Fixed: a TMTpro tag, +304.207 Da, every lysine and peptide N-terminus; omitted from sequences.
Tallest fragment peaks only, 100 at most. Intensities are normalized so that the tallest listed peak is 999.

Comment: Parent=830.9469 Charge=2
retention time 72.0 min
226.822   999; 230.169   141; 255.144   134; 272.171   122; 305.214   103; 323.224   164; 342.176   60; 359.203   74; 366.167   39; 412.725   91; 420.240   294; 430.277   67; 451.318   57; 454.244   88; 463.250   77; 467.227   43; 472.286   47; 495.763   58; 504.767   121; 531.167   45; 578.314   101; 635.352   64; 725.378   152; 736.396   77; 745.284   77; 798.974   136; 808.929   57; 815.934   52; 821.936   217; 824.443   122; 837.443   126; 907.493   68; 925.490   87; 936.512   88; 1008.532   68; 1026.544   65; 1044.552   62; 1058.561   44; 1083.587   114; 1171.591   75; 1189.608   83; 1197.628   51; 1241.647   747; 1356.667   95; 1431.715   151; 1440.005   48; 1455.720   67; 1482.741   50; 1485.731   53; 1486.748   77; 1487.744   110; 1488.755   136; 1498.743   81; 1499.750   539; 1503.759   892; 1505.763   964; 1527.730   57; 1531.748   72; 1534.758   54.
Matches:
- N(deam)GTFVTTYLSPR (99%)
Molecular formula: C69[13C]7H118N16[15N]2O23; Precursor error: -0.0 ppm; Matched intensity: 35%; Bonds covered: 9 of 11; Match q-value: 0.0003; Precursor neutral mass: 1659.879 Da
Peak annotations: y2-NH3 = 255.144, y2 = 272.171, cleaved tag = 305.214, y3-NH3 = 342.176, y3 = 359.203, int. TTY = 366.167, b1 = 420.240, y4 = 472.286, b3 = 578.314, y5 = 635.352, b4 = 725.378, y6 = 736.396, p-H2O²⁺ = 821.936, b5 = 824.443, y7 = 837.443, b6-H2O = 907.493, b6 = 925.490, y8 = 936.512, b7-H2O = 1008.532, b7 = 1026.544, y9 = 1083.587, b8-H2O = 1171.591, b8 = 1189.608, y11 = 1241.647

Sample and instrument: The digestion used trypsin. Analysis was carried out on Orbitrap Fusion Lumos.